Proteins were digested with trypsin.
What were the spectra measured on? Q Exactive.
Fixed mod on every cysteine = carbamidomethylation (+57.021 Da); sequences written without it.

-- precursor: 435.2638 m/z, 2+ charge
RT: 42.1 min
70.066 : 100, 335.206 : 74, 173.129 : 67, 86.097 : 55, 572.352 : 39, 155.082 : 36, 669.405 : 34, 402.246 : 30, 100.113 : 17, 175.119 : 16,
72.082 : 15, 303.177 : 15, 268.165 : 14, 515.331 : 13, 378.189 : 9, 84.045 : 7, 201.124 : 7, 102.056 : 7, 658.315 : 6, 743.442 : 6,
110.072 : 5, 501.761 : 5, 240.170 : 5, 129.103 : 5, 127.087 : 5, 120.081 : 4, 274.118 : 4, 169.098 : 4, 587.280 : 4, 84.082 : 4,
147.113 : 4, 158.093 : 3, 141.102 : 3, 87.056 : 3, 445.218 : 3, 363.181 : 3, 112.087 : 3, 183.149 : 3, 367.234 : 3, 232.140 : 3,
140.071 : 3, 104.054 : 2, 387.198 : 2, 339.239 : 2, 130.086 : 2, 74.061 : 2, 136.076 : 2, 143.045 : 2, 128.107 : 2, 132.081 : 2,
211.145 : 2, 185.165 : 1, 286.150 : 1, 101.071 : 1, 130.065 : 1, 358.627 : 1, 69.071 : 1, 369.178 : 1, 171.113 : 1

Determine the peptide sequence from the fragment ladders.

The precursor has m/z 435.2638 and charge 2+, which gives a neutral mass of 868.513 Da.

y ions read from the C-terminal end; the starting point is water plus a proton (19.018):
y1 175.119: +156.101 = R
y2 232.140: +57.021 = G
y3 303.177: +71.037 = A
y4 402.246: +99.069 = V
y5 515.331: +113.085 = L/I
y6 572.352: +57.021 = G
y7 669.405: +97.053 = P
Taking the last y ion from MH+ leaves 200.12 = a gap (could be L/I + S, or T + V, in either order)

The steps fix <gap 200.12>PGLVAGR, where a mass stands for residues that they leave open. Any L could be I.

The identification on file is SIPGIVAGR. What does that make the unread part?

The gap of 200.12 is SI, calculated 200.116.
The peptide's calculated mass is 868.513 Da.

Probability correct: 99%
Ions assigned: 70.07 -> P immonium; 72.08 -> V immonium; 86.10 -> L/I immonium; 112.09 -> R-NH3 immonium; 127.09 -> internal-PG-CO; 155.08 -> internal-PG; 158.09 -> y(1)-NH3; 171.11 -> internal-GI; 173.13 -> a(2); 175.12 -> y(1); 183.15 -> internal-IP-CO; 201.12 -> b(2); 211.15 -> internal-IP; 232.14 -> y(2); 268.17 -> internal-IPG; 286.15 -> y(3)-NH3; 303.18 -> y(3); 335.21 -> y(7)²⁺; 367.23 -> internal-PGIV; 402.25 -> y(4); 515.33 -> y(5); 572.35 -> y(6); 669.41 -> y(7)